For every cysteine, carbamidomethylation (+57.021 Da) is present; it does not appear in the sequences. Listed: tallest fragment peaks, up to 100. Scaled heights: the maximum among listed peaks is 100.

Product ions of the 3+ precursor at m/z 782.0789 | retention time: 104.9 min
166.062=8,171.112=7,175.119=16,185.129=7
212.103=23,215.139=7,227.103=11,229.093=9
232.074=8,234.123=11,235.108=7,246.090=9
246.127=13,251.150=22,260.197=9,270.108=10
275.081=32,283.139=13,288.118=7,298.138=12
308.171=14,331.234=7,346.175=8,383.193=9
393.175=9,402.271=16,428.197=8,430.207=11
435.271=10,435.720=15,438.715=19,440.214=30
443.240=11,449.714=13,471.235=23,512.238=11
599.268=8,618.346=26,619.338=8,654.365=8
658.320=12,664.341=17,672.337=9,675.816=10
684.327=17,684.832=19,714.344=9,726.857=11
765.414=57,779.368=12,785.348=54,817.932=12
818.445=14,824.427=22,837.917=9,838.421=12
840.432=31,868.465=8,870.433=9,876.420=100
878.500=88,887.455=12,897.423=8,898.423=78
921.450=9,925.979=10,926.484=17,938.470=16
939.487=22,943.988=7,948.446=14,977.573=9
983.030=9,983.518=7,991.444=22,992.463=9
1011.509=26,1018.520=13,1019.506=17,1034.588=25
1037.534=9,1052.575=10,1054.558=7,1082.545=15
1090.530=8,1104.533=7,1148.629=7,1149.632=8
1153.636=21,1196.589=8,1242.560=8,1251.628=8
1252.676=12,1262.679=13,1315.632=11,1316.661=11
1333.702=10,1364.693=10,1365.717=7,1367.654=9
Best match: IHGYPCGIIANNGVLFSEAALK (confidence 0.99)
PTMs: only the fixed ones
Formula: C106H166N28O30S
Theoretical neutral mass: 2343.2045 Da
Explained intensity: 38%
Cleavages seen: 16 of 21
Source protein: methylcrotonoyl-CoA carboxylase (NEMVEDRAFT_v1g204823, A7S0B5)
Position in protein: 314-335
Neutral mass: 2343.215 Da
Marked peaks: 251.150 -> b2; 260.197 -> y2; 270.108 -> internal SEA-H2O; 288.118 -> internal SEA; 308.171 -> b3; 331.234 -> y3; 393.175 -> b7 2+; 402.271 -> y4; 428.197 -> internal PCGI; 443.240 -> a4; 449.714 -> b8 2+; 471.235 -> b4; 618.346 -> y6; 675.816 -> b13-NH3 2+; 684.327 -> b13 2+; 684.832 -> b13 2+ 13C; 765.414 -> y7; 870.433 -> a8; 878.500 -> y8; 898.423 -> b8; 977.573 -> y9; 983.518 -> a9; 1011.509 -> b9; 1034.588 -> y10; 1082.545 -> b10; 1148.629 -> y11; 1149.632 -> y11 13C; 1196.589 -> b11; 1262.679 -> y12; 1333.702 -> y13; 1367.654 -> b13

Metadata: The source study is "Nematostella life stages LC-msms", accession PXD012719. The specimen is from Nematostella vectensis. Digestion protease: trypsin. The measurements used Q Exactive as the mass spectrometer and HCD for fragmentation.